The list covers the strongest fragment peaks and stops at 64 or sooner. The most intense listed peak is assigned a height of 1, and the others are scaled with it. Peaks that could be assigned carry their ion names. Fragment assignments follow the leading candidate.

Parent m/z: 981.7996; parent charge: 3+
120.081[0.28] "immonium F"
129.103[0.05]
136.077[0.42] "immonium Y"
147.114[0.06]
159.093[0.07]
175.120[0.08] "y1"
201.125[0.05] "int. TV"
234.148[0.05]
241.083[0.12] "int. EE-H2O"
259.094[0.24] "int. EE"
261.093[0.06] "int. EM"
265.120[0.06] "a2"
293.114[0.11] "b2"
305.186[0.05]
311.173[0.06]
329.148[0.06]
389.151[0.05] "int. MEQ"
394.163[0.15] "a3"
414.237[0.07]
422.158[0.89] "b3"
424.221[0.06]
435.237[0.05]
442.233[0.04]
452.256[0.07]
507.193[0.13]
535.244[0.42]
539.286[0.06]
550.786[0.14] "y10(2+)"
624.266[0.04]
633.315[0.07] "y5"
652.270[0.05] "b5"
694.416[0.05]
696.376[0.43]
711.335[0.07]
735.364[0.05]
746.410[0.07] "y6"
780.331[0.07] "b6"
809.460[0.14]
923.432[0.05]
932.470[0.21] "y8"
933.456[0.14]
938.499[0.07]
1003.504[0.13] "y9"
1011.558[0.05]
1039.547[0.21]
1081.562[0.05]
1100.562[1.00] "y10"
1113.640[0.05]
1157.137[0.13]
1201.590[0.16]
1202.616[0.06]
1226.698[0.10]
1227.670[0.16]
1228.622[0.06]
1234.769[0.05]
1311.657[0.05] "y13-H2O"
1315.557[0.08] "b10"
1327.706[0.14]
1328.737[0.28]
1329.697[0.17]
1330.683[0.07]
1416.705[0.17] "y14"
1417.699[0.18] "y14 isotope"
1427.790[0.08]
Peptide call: YEEMVQFMEQLVSGATPAGELTVEER
Match confidence: near certain
Chemical formula: C127H199N31O45S2 | Theoretical neutral mass: 2942.3678 Da | Intensity explained: 53% | From protein: 14-3-3-like protein G-BOX factor 14 kappa (GRF8, P48348) | Protein's organism: Arabidopsis thaliana | Order not fixed by the main ion series: Y1-E2, M4-V5, F7-Q10, L11-V12, S13-T16, G19-E20, T22-E25

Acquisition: The sample was sourced from Arabidopsis thaliana. Experimental condition: strain: Col-0; genotype: wild type; material: seedlings (cotyledons); treatment: lincomycin; time: 6 days after sowing; extract: soluble protein fraction. The enzyme used for digestion was trypsin. Instrument: Q Exactive.